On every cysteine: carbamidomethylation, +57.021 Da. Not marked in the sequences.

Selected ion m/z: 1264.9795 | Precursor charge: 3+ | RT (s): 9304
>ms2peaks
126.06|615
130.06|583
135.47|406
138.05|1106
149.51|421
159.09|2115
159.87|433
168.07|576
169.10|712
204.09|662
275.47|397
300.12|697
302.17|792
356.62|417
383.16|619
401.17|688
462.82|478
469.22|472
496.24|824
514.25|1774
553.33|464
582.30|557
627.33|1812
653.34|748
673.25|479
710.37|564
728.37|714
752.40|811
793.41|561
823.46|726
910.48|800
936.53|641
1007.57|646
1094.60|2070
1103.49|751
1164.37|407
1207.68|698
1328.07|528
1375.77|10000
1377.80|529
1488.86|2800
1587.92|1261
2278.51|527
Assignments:
159.09 → immonium W
169.10 → internal PA
300.12 → b3
302.17 → internal TTV
383.16 → b4-H2O
401.17 → b4
469.22 → y3
496.24 → b5-H2O
514.25 → b5
553.33 → internal PAISAL
582.30 → y4
627.33 → b6
653.34 → y5
710.37 → b7-H2O
728.37 → b7
752.40 → y6
823.46 → y7
910.48 → b9-H2O
936.53 → y8
1007.57 → y9
1094.60 → y10
1207.68 → y11
1375.77 → y13
1488.86 → y14
1587.92 → y15
Sequence: PSDTLITTVESNSSWWTNWVIPAISALAVALMYR (prob. 99%)
Formula: C174H266N42O51S
Theoretical neutral mass: 3791.9233 Da
Error: -1.7 ppm
Share of listed intensity explained: 77%
Backbone bonds with an ion: 17 of 33
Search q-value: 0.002
Protein: Cytochrome b5 (Cyb5a, P56395)
Position in protein: 95-128
Precursor neutral mass: 3791.917 Da

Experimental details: Source organism: Mus musculus. Experimental condition: genotype: wild type; material: lung; extract: integral membrane fraction (carbonate-extracted); time: adult. Digest: trypsin.